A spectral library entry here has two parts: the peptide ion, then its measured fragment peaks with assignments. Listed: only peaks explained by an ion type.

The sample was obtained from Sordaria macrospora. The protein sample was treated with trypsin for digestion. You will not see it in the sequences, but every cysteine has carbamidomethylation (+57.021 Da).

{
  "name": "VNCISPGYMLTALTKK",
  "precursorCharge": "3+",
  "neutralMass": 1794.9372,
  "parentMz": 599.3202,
  "MZ": [129.102, 133.043, 136.076, 147.113, 186.124, 197.091, 214.118, 318.146, 343.144, 361.151, 374.148, 376.253, 489.337, 560.378, 611.841, 661.426, 774.508, 905.542, 1125.624, 1222.681, 1223.684, 1309.716],
  "RelativeIntensity": [54, 24, 100, 28, 11, 22, 57, 11, 16, 15, 32, 11, 15, 15, 41, 84, 91, 47, 28, 69, 73, 16],
  "ion": ["y(1)-H2O", "C(cam) immonium", "Y immonium", "y(1)", "a(2)", "b(2)-NH3", "b(2)", "int. PGY", "int. CIS-H2O", "int. CIS", "b(3)", "y(3)", "y(4)", "y(5)", "y(11)^2", "y(6)", "y(7)", "y(8)", "y(10)", "y(11)", "y(11) 13C", "y(12)"]
}
Chance of being right: 99%